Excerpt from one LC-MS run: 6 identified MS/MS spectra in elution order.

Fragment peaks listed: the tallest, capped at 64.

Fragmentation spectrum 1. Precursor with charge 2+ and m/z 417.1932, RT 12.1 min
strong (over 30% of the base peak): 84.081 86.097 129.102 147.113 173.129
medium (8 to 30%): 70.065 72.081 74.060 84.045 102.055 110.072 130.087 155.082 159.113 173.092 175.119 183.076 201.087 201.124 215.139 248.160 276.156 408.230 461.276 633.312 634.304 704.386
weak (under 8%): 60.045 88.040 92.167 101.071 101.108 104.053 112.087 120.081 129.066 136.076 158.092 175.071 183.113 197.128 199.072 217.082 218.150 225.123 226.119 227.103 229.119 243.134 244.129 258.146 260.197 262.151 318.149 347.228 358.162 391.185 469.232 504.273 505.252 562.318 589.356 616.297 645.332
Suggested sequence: EAELDEK (highly likely)
Formula: C34H56N8O16; Intensity explained: 50%; From protein: Isoform 7 of Ankyrin-2 (Ank2, Q8C8R3-7); Neutral mass: 832.372 Da
Fragment annotation: imm(E-H2O) (84.045), imm(K-NH3) (84.081), imm(L/I) (86.097), imm(D) (88.040), imm(K) (101.108), a1 (102.055), y1-H2O (129.102), y1-NH3 (130.087), y1 (147.113), a2 (173.092), b2-H2O (183.076), b2 (201.087), y2-H2O (258.146), y2 (276.156), int(ELD) (358.162), y3 (391.185), y4 (504.273), y5 (633.312)

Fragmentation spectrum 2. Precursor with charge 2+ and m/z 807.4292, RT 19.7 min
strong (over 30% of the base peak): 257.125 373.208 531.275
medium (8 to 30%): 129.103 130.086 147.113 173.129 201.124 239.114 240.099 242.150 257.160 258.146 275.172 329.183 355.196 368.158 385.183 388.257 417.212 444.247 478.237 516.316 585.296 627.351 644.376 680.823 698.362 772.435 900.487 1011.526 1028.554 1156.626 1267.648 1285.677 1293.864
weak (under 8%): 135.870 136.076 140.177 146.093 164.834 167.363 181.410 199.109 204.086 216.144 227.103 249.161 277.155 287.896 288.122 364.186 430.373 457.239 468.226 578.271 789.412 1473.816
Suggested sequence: SLQQQQQQQQLQK as its M+1 isotope (highly likely)
Formula: C66H113N23O24; Intensity explained: 42%; Neutral mass: 1612.844 Da (M+1 peak)
Fragment annotation: y1-H2O (129.103), y1-NH3 (130.086), y1 (147.113), a2 (173.129), b2 (201.124), y2-H2O (257.160), y2-NH3 (258.146), y2 (275.172), b3 (329.183), int(QQQ) (385.183), y3 (388.257), b4 (457.239), y4 (516.316), b5 (585.296), y5-NH3 (627.351), y5 (644.376), y11-NH3(2+) (698.362), y6 (772.435), y7 (900.487), y8-NH3 (1011.526), y8 (1028.554), y10-NH3 (1267.648)

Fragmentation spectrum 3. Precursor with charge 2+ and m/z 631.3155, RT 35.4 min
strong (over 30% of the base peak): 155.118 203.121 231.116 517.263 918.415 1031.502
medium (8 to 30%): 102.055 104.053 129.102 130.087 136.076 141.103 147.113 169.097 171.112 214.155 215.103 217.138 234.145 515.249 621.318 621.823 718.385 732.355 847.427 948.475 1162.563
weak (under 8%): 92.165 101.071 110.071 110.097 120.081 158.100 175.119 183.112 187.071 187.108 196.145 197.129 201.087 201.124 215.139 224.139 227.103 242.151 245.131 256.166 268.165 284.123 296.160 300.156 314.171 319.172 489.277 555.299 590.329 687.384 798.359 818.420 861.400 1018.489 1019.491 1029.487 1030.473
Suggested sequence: VDVTEQTGLSGR (highly likely)
Formula: C51H88N16O21; Intensity explained: 15%; From protein: Thioredoxin-related transmembrane protein 1 (Tmx1, Q8VBT0); Neutral mass: 1260.616 Da
Fragment annotation: imm(Q) (101.071), imm(E) (102.055), y1 (175.119), a2 (187.108), b2 (215.103), b3-H2O (296.160), b3 (314.171), y3 (319.172), y5 (489.277), y6 (590.329), y7 (718.385), y8 (847.427), y9 (948.475), y11 (1162.563)
Likely also present: VMLGETNPADSK, 2+, precursor 631.31. Ions: y1 (147.113), b2 (231.116), y2 (234.145), y5 (517.263), y7 (732.355), y8 (861.400), y9 (918.415), y10 (1031.502)

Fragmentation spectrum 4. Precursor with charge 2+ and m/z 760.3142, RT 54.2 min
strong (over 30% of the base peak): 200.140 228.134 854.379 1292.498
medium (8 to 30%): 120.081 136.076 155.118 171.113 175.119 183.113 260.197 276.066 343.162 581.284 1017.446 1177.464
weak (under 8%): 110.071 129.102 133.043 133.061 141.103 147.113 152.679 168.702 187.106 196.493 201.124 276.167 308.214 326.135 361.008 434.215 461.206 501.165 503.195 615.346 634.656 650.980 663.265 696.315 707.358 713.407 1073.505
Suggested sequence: NIDC(+57.02)YGTDFC(+57.02)VR (highly likely)
Formula: C63H94N18O22S2; Intensity explained: 66%; From protein: Membrane-bound acylglycerophosphatidylinositol O-acyltransferase MBOAT7 (Mboat7, Q8CHK3); Neutral mass: 1518.614 Da
Fragment annotation: imm(F) (120.081), imm(C(cam)) (133.043), imm(Y) (136.076), y1 (175.119), a2 (200.140), b2 (228.134), int(DC(+57.02)) (276.066), b3-NH3 (326.135), b3 (343.162), y3 (434.215), b4 (503.195), y4 (581.284), y5 (696.315), y7 (854.379), y8 (1017.446), y9 (1177.464), y10 (1292.498)

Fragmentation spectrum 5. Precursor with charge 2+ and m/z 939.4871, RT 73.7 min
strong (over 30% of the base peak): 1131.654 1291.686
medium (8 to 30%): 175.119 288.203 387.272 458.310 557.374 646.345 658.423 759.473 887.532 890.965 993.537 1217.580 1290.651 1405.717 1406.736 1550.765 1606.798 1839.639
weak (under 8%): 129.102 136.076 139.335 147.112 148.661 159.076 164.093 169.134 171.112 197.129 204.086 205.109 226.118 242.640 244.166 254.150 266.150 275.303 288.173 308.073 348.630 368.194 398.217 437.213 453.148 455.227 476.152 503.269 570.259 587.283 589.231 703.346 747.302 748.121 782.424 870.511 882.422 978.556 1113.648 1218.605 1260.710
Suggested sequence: GTLGGSNC(+57.02)PFQTTVAVLR (almost certain)
Formula: C80H132N24O26S; Intensity explained: 60%; From protein: Heme oxygenase 2 (Hmox2, O70252); Neutral mass: 1876.960 Da
Fragment annotation: b2 (159.076), int(LG) (171.112), y1 (175.119), a3 (244.166), b3-H2O (254.150), y2 (288.203), b5-H2O (368.194), y3 (387.272), b6-H2O (455.227), y4 (458.310), y5 (557.374), b7 (587.283), y11(2+) (646.345), y6 (658.423), b8 (747.302), y7 (759.473), y8-NH3 (870.511), y8 (887.532), y10-H2O (1113.648), y10 (1131.654), y11 (1291.686), y12 (1405.717), y15 (1606.798)

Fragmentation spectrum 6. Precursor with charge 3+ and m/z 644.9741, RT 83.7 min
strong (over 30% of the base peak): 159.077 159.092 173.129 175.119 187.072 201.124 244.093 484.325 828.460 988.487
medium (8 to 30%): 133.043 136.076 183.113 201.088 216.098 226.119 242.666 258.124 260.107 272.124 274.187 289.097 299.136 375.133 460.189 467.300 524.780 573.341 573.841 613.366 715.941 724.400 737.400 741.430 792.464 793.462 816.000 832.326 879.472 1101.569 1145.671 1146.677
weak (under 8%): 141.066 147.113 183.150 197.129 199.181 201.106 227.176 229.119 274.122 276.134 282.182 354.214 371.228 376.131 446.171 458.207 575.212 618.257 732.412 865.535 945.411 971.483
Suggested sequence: DAGMAEAWLC(+57.02)SQEPLVR (almost certain)
Formula: C82H129N23O27S2; Intensity explained: 60%; From protein: Spectrin beta chain (Sptbn2, Q68FG2); Neutral mass: 1931.900 Da
Fragment annotation: imm(C(cam)) (133.043), a2 (159.077), imm(W) (159.092), y1 (175.119), b2 (187.072), int(AE) (201.088), a3 (216.098), y4(2+) (242.666), b3 (244.093), int(AW) (258.124), int(AGM) (260.107), int(AEA) (272.124), int(LC(+57.02)) (274.122), y2 (274.187), b4 (375.133), int(C(+57.02)SQ) (376.131), b5 (446.171), int(AEAW) (458.207), y4-NH3 (467.300), y4 (484.325), b6 (575.212), y5 (613.366), y6-NH3 (724.400), y6 (741.430), y7 (828.460), b8 (832.326), b9 (945.411), y8 (988.487), y9 (1101.569)

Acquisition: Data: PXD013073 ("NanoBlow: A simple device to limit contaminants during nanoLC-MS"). This one is from Mus musculus. The sample: material: brain tryptic digest; dose: 100 ng peptide injected. The protease used was trypsin. Run on Q Exactive, fragmented with HCD.